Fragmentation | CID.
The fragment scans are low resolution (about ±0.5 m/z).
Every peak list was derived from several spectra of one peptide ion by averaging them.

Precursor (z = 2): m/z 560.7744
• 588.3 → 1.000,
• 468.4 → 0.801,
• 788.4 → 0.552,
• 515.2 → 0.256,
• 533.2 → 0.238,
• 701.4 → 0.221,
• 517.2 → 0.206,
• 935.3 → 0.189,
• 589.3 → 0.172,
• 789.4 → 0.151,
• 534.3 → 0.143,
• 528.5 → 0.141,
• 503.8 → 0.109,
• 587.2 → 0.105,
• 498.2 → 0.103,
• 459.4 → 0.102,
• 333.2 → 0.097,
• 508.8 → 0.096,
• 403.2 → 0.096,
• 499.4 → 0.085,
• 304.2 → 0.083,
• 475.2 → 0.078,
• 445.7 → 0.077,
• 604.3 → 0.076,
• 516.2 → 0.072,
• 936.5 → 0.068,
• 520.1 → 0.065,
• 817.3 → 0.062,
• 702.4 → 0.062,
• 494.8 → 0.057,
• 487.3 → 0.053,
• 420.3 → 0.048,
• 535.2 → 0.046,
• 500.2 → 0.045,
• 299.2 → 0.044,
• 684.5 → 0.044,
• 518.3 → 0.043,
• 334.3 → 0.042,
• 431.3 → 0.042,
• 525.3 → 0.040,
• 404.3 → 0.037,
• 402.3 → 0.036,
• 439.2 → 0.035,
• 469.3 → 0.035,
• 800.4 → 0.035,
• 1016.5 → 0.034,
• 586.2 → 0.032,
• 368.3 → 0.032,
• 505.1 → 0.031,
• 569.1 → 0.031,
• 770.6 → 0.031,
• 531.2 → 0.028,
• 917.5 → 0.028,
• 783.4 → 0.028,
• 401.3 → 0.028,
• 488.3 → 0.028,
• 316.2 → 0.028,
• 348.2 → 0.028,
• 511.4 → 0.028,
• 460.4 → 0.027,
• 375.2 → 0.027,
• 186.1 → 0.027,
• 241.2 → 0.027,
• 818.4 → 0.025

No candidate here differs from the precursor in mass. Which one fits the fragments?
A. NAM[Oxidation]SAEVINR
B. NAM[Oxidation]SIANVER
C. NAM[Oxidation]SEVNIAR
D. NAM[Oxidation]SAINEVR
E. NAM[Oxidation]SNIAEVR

It is B, NAM[Oxidation]SIANVER.

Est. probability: 99%
Peak labels: 186.1 b2, 304.2 y2, 316.2 b3-NH3, 333.2 b3, 403.2 y3, 404.3 y3 M+1, 459.4 y8-H2O 2+, 468.4 y8 2+, 503.8 y9 2+, 515.2 b5-H2O, 517.2 y4, 518.3 y4 M+1, 533.2 b5, 586.2 b6-H2O, 587.2 b6-NH3, 588.3 y5, 589.3 y5 M+1, 604.3 b6, 701.4 y6, 702.4 y6 M+1, 788.4 y7, 789.4 y7 M+1, 800.4 b8-NH3, 817.3 b8, 818.4 b8 M+1, 917.5 y8-H2O, 935.3 y8